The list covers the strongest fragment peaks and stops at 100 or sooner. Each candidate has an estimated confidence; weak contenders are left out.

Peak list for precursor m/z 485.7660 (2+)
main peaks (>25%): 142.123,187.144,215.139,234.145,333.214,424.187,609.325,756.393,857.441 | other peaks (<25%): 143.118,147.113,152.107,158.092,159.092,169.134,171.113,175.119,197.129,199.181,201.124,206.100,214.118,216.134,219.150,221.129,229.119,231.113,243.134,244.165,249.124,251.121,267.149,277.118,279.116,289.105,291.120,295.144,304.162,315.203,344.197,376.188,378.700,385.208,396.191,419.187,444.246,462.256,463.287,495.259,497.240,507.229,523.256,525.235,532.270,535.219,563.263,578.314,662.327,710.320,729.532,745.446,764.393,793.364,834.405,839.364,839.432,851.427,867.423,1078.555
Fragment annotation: 147.113 [y1], 234.145 [y2], 333.214 [y3], 462.256 [y4], 609.325 [y5], 756.393 [y6], 378.700 [y6^2], 857.441 [y7], 215.139 [b2], 216.134 [y2-H2O], 315.203 [y3-H2O], 444.246 [y4-H2O], 839.432 [y7-H2O], 197.129 [b2-H2O], 344.197 [b3-H2O], 187.144 [a2], 201.124 [internal EV-CO], 221.129 [internal TF-CO], 229.119 [internal EV], 231.113 [internal TF-H2O], 249.124 [internal TF], 267.149 [internal FF-CO], 277.118 [internal FE], 295.144 [internal FF], 376.188 [internal FEV], 396.191 [internal TFF], 424.187 [internal FFE], 523.256 [internal FFEV], 525.235 [internal TFFE]
ID: LTFFEVSK (confident)
Modified residues: none
Monoisotopic mass: 969.5171 Da
Precursor error: +0.3 ppm
Bond coverage: 7 of 7
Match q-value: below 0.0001
Protein match: Interferon-inducible protein AIM2 (Aim2, Q91VJ1)
Organism: Mus musculus
Measured neutral mass: 969.517 Da

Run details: Sample species: Mus musculus. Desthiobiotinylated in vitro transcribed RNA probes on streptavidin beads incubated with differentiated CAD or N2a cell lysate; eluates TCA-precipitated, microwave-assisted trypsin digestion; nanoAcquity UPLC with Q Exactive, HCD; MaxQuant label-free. Sample conditions: material: RNA pull-down eluate from differentiated neuronal cell lysate; extract: desthiobiotinylated RNA affinity purification. Proteins were digested with trypsin. The measurements were made on Q Exactive HF. The software merged each recognised isotope cluster into one peak at charge 1.